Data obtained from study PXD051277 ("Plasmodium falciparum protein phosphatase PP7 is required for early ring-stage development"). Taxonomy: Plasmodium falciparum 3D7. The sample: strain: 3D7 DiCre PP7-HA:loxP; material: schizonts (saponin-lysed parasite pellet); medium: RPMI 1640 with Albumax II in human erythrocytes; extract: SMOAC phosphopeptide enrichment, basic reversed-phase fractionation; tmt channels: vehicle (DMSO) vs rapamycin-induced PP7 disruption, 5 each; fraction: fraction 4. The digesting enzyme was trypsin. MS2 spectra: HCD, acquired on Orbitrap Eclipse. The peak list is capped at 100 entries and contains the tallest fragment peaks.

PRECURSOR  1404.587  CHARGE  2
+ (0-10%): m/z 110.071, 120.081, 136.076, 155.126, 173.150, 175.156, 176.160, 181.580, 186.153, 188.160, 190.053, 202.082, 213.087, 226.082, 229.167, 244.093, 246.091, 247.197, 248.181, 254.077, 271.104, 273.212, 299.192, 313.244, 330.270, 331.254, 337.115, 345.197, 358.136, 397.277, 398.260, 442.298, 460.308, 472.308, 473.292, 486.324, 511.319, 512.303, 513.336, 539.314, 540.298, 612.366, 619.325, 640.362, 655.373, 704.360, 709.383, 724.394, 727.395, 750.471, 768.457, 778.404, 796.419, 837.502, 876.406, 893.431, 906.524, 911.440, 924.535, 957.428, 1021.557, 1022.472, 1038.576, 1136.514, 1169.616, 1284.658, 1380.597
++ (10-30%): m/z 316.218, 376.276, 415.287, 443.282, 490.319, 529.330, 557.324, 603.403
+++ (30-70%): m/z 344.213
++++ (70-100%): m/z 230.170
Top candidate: [+229.1629]-NVNM[+15.9949]S[+79.9663]S[+79.9663]DENENMNSSFINK[+229.1629] (confident, 98%)
PTMs: a TMT 6/10/11-plex tag on the N-terminus, oxidation on M4, phosphorylation on S5, phosphorylation on S6 and a TMT 6/10/11-plex tag on K19; Formula: C102[13C]8H178N28[15N]2O47P2S2; Calculated mass: 2807.1586 Da; Cleavages seen: 12 of 18; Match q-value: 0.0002; Protein: Ubiquitin specific protease, putative (PF3D7_0904600, Q8I3A3); Protein positions: 1453-1471; Observed mass: 2807.159 Da
Annotated peaks:
120.081	imm. F
202.082	int. NS
226.082	int. EN-H2O
230.170	tag ion
244.093	int. EN
246.091	int. NM
316.218	a1
344.213	b1
358.136	int. NEN
376.276	y1
415.287	a2
443.282	b2
472.308	y2-H2O
473.292	y2-NH3
490.319	y2
529.330	a3
539.314	b3-H2O
540.298	b3-NH3
557.324	b3
603.403	y3
640.362	b4-CH4SO
704.360	b4
750.471	y4
837.502	y5
906.524	y6-H2O
924.535	y6
1021.557	y7-NH3
1038.576	y7
1169.616	y8